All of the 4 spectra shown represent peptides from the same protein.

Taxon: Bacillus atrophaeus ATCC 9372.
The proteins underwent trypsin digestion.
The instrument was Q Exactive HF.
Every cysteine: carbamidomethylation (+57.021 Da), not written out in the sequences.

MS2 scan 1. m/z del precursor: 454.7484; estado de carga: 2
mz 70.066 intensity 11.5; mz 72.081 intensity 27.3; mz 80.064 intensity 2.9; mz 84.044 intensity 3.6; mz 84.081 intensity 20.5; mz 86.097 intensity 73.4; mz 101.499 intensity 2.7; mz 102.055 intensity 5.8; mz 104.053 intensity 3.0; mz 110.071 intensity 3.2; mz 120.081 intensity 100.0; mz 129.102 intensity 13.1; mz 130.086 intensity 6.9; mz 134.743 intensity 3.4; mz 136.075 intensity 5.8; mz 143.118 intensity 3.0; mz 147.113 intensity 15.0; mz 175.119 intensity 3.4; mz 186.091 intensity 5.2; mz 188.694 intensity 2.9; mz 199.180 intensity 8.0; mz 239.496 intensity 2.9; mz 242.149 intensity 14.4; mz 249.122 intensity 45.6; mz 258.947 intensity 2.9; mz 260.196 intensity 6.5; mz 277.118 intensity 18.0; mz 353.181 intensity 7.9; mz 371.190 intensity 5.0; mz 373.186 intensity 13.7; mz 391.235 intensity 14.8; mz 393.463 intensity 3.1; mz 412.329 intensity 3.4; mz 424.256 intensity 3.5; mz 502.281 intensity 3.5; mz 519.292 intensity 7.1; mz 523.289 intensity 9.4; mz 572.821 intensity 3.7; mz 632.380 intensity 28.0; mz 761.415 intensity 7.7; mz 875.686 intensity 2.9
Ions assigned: y1+ = 147.11 | y2+ = 260.20 | y3+ = 391.24 | y4+ = 519.29 | y5+ = 632.38 | y6+ = 761.42 | b2+ = 277.12 | y1-H2O+ = 129.10 | y1-NH3+ = 130.09 | a2+ = 249.12 | int IQ = 242.15 | int EIQ-H2O = 353.18 | int EIQ = 371.19 | int IQM = 373.19 | Imm-E-H2O = 84.04 | Imm-K-NH3 = 84.08 | Imm-L/I = 86.10 | Imm-E = 102.06 | Imm-M = 104.05 | Imm-F = 120.08
Putative peptide: FEIQMLK
Estimated confidence: secure, 99%

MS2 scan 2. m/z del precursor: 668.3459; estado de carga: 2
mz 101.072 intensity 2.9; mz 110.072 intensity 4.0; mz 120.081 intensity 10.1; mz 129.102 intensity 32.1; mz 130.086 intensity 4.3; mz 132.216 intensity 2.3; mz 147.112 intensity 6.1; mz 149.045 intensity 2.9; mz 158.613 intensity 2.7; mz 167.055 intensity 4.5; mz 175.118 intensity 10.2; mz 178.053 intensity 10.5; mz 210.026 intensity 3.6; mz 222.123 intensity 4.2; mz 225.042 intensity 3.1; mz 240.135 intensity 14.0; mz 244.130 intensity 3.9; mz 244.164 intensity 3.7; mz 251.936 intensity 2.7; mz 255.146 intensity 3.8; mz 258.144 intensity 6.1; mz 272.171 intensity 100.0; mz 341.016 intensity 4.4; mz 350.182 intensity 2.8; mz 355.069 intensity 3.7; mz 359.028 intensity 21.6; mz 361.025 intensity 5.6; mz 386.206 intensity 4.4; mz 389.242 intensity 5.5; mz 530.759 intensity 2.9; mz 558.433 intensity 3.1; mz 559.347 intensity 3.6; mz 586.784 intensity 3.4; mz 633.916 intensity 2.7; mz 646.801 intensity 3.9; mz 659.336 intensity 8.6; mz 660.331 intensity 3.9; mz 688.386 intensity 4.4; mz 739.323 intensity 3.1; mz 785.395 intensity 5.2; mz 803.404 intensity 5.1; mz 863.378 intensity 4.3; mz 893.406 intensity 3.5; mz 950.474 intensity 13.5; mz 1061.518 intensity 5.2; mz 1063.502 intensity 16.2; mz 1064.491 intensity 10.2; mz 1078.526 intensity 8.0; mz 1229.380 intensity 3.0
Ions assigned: y1+ = 147.11 | y3+ = 389.24 | y5+ = 559.35 | y6+ = 688.39 | y7+ = 803.40 | y8+ = 950.47 | y9+ = 1078.53 | b2+ = 258.14 | b3+ = 386.21 | b9++ = 530.76 | y1-H2O+ = 129.10 | y1-NH3+ = 130.09 | y7-H2O+ = 785.40 | y9-NH3+ = 1061.52 | b2-H2O+ = 240.14 | b10-NH3++ = 586.78 | precursor-H2O++ = 659.34 | Imm-Q = 101.07 | Imm-F = 120.08
Putative peptide: EKQFDEGLLEK
Estimated confidence: secure, 99%

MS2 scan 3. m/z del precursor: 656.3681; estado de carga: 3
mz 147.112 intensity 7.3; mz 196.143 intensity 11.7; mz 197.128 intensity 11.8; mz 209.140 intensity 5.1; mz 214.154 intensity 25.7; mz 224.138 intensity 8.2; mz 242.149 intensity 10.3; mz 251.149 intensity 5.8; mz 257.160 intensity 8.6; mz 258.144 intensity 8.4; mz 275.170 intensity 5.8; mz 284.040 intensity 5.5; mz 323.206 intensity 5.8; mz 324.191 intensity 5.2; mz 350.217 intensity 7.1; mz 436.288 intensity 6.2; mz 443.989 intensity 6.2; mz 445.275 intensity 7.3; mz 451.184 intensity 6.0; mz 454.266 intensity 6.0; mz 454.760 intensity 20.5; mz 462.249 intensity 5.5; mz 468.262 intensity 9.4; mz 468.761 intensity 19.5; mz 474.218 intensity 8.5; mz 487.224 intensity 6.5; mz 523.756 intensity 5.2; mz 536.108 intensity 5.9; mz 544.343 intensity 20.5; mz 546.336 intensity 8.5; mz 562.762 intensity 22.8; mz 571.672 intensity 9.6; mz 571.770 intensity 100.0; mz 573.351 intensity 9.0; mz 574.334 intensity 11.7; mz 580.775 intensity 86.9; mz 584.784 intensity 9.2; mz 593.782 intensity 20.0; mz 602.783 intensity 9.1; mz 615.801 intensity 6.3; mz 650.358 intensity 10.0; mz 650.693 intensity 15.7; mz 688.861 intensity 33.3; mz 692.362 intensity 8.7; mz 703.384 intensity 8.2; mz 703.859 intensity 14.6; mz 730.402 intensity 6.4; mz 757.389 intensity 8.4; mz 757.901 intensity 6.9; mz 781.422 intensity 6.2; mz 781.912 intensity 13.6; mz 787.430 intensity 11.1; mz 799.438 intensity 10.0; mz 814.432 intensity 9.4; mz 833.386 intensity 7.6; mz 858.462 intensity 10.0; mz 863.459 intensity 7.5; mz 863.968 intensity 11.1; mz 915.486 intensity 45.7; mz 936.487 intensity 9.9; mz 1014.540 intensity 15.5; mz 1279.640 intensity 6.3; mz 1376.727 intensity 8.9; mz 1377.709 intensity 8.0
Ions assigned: y1+ = 147.11 | y2+ = 275.17 | y4+ = 445.28 | y5+ = 544.34 | y7+ = 730.40 | y8+ = 787.43 | y9+ = 858.46 | y10+ = 915.49 | y11+ = 1014.54 | y15+ = 1376.73 | y15++ = 688.86 | y16++ = 757.39 | y18++ = 863.46 | b2+ = 242.15 | y2-H2O+ = 257.16 | y2-NH3+ = 258.14 | b2-H2O+ = 224.14 | b3-H2O+ = 323.21 | b3-NH3+ = 324.19 | b4-H2O+ = 436.29 | b5-H2O+ = 573.35 | b5-NH3+ = 574.33 | b8-NH3+ = 799.44 | b9-NH3+ = 936.49 | b9-H2O++ = 468.26 | b9-NH3++ = 468.76 | b15-NH3++ = 703.86 | b17-H2O++ = 781.42 | b17-NH3++ = 781.91 | a2+ = 214.15 | precursor-H2O+++ = 650.36 | precursor-NH3+++ = 650.69 | int LH = 251.15 | int VLH = 350.22 | y18++ isotope = 863.97
Putative peptide: QIVLHPGAHVGAGADVGIQK
Estimated confidence: secure, 99%

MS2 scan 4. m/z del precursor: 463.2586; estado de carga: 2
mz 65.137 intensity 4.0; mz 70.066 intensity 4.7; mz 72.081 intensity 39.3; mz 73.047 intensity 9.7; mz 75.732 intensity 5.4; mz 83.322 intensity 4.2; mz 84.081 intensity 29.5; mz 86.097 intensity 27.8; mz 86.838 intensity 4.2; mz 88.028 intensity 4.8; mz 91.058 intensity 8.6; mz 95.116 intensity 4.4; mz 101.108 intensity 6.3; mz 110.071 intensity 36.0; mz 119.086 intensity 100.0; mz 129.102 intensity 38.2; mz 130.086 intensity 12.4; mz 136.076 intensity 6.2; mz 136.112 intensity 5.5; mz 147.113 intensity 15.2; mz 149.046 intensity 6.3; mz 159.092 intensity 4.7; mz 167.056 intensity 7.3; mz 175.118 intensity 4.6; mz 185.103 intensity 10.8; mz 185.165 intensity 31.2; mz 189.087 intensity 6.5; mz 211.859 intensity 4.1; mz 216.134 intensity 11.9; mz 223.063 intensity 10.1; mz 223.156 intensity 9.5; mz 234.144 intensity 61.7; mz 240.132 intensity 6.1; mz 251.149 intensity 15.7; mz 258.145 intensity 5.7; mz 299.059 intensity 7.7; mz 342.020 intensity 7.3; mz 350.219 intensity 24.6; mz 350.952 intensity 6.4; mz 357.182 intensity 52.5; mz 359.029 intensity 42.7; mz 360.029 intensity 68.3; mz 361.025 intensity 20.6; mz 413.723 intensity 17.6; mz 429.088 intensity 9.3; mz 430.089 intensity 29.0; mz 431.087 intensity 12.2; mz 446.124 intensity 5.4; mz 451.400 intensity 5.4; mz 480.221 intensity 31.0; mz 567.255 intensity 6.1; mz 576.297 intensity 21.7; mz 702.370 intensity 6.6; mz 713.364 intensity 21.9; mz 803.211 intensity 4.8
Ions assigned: y1+ = 147.11 | y2+ = 234.14 | y5+ = 576.30 | y6++ = 357.18 | y7++ = 413.72 | b3+ = 350.22 | y1-H2O+ = 129.10 | y1-NH3+ = 130.09 | y2-H2O+ = 216.13 | a2+ = 185.17 | int HIND = 480.22 | Imm-V = 72.08 | Imm-K-NH3 = 84.08 | Imm-L/I = 86.10 | Imm-K = 101.11 | Imm-H = 110.07
Putative peptide: VLHINDSK
Estimated confidence: secure, 99%

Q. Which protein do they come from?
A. Probable endonuclease 4 (nfo, A0ABM5LYV3).

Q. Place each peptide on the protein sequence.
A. QIVLHPGAHVGAGADVGIQK (106-125), VLHINDSK (212-219), FEIQMLK (276-282), EKQFDEGLLEK (283-293).

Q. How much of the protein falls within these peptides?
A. 46/297 residues (15%).